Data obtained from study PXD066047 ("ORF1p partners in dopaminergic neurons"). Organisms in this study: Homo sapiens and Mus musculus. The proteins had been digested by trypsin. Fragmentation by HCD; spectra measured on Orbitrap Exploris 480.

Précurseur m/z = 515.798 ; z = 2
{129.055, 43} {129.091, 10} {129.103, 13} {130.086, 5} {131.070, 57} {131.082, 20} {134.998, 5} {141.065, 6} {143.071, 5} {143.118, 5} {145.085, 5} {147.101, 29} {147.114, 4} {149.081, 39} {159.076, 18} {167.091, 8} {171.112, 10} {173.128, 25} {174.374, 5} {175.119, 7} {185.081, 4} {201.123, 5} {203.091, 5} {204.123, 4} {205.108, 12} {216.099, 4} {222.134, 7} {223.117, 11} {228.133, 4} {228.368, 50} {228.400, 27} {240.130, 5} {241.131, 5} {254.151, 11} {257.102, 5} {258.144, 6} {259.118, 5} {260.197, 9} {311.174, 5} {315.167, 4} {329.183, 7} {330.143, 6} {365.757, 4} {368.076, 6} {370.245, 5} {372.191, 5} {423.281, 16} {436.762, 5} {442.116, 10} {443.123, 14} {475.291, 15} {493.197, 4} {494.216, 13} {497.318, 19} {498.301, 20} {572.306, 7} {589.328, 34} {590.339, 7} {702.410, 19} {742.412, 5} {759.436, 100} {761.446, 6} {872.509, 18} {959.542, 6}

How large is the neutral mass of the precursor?
The m/z less the proton mass (1.00728), all multiplied by 2, is 1029.581 Da.

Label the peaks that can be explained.
  147.114 y(1)
  260.197 y(2)
  475.291 y(4)
  589.328 y(5)
  702.410 y(6)
  759.436 y(7)
  872.509 y(8)
  436.762 y(8)++
  959.542 y(9)
  159.076 b(2)
  329.183 b(4)
  129.103 y(1)-H2O
  130.086 y(1)-NH3
  370.245 y(3)-H2O
  572.306 y(5)-NH3
  742.412 y(7)-NH3
  141.065 b(2)-H2O
  254.151 b(3)-H2O
  311.174 b(4)-H2O
  131.082 a(2)
  258.144 internal SLG
  315.167 internal LNS
  330.143 internal NSQ

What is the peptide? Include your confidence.
ASLGLNSQLK, probability 99%

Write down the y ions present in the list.
y1, y2, y4, y5, y6, y7, y8 and y9.

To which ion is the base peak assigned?
That peak, m/z 759.436, is y(7): the last 7 residues (GLNSQLK), charge 1+.